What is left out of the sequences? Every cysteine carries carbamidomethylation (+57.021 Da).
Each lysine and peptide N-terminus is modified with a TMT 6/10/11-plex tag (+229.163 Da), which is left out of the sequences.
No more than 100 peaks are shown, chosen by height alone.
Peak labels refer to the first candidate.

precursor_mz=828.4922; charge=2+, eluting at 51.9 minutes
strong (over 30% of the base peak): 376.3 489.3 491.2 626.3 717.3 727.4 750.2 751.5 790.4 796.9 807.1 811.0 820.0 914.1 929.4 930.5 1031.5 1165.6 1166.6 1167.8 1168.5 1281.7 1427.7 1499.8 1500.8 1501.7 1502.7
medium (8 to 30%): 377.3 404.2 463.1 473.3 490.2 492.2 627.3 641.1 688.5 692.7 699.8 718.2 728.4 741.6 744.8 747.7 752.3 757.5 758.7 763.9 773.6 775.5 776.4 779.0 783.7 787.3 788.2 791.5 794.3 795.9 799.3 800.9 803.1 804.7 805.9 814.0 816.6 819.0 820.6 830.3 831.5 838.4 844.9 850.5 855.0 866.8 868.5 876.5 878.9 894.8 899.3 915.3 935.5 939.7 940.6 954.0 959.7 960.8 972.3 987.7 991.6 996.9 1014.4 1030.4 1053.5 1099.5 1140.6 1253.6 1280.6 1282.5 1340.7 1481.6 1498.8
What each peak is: y1 = 376.3 | y2 = 489.3 | y3 = 626.3 | y4 = 727.4 | y6 = 939.7 | y8 = 1165.6 | b2 = 404.2 | b3 = 491.2 | b5 = 717.3 | b7 = 929.4 | b8 = 1030.4 | b10 = 1280.6 | b3-18 = 473.3 | a3 = 463.1 | y1 13C = 377.3 | y2 13C = 490.2 | b3 13C = 492.2 | b5 13C = 718.2 | y4 13C = 728.4
Peptide call: SSSPELVTHLK
Assignment confidence: 99%
Mods: only the fixed ones; Elemental formula: C68[13C]8H128N16[15N]2O22; Calculated mass: 1654.9660 Da; Explained intensity: 24%; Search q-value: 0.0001; Precursor neutral mass: 1654.970 Da

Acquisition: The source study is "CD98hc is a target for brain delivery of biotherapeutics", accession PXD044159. Sample source (organism): Homo sapiens. The enzyme used for digestion was trypsin. For these measurements the instrument was Orbitrap Fusion and fragmentation was done by CID. MS2 resolution: low (0.5 m/z tolerance).